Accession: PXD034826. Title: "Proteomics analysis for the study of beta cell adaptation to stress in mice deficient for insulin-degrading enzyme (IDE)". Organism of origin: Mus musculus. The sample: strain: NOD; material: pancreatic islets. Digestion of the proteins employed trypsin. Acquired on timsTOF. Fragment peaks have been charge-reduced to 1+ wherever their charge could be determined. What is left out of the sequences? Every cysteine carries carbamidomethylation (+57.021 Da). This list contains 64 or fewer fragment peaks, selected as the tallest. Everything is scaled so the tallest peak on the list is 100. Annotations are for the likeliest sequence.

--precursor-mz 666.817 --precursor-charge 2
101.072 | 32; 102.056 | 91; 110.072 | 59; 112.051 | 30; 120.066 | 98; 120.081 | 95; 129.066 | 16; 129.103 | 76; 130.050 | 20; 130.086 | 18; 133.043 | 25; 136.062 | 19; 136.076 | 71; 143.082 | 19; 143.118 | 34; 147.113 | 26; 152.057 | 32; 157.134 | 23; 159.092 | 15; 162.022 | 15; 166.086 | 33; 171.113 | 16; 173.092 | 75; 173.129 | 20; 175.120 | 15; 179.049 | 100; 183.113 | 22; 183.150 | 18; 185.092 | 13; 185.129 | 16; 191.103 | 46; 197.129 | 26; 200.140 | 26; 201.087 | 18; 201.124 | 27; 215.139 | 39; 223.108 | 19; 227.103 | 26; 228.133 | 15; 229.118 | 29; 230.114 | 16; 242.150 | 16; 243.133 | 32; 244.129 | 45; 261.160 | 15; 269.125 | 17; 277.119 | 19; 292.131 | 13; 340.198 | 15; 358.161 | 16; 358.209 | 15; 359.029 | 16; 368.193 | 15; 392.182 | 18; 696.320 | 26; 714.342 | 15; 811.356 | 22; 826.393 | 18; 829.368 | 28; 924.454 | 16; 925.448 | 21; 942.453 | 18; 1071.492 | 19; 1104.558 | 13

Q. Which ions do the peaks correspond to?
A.
120.066	y1
102.056	y1-H2O
173.092	y2-H2O
191.103	y2
244.129	y3-H2O
101.072	a2
829.368	b9
811.356	b9-H2O
1071.492	b11
942.453	b10
269.125	b4-H2O
129.066	b2
924.454	b10-H2O
358.161	internal DLE
230.114	b3
714.342	b8
368.193	b5-H2O

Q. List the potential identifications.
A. AGTGVDNVDLEAAT (confidence 0.99)

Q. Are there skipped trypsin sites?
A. No site was missed.

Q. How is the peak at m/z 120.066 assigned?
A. m/z 120.066 is due to y1, that is, the last residue (T), charge 1+.

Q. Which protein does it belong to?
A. D-3-phosphoglycerate dehydrogenase (Phgdh, Q61753), residues 76 to 89.

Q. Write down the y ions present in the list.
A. y1 and y2.